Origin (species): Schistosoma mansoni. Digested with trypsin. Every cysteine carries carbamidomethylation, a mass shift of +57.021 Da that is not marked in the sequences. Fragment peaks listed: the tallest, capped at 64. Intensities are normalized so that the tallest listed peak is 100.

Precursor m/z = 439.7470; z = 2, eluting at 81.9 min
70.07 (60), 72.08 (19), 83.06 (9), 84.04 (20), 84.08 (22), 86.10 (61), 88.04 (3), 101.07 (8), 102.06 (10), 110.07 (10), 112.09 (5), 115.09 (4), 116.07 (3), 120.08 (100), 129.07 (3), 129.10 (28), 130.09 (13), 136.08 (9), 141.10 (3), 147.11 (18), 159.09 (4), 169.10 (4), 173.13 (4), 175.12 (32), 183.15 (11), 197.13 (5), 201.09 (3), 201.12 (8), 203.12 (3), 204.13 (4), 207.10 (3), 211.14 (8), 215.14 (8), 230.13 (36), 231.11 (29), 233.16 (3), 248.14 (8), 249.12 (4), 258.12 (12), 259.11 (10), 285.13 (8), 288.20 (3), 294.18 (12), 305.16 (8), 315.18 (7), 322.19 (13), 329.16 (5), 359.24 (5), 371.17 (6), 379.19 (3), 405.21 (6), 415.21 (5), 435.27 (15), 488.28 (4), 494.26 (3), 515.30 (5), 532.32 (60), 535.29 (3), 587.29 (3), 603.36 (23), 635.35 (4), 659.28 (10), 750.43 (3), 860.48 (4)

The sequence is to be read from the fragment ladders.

The 2+ precursor at m/z 439.7470 corresponds to a neutral mass of 877.479 Da.

For the y series, read from the C-terminus and start from water plus a proton (19.018):
y1 175.12: +156.10 = R
y2 322.19: +147.07 = F
y3 435.27: +113.08 = L/I
y4 532.32: +97.05 = P
y5 603.36: +71.04 = A
y6 750.43: +147.07 = F
Taking the last y ion from MH+ leaves 128.06 = Q

With a calculated mass of 877.481 Da, QFAPLFR is the matched peptide. Telling L from I takes more than these masses.

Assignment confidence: confident, 99%
Marked peaks: y1+ +R = 175.12 | y2+ +F = 322.19 | y3+ +L = 435.27 | y4+ +P = 532.32 | y5+ +A = 603.36 | y6+ +F = 750.43 | y2-NH3+ = 305.16 | y4-NH3+ = 515.30 | b2-H2O+ = 258.12 | b2-NH3+ = 259.11 | b3-H2O+ = 329.16 | a1+ = 101.07 | a2+ = 248.14 | AP-CO internal = 141.10 | AP internal = 169.10 | PL-CO internal = 183.15 | PL internal = 211.14 | immonium P = 70.07 | immonium Q-NH3 = 84.04 | immonium L/I = 86.10 | immonium R-NH3 = 112.09 | immonium F = 120.08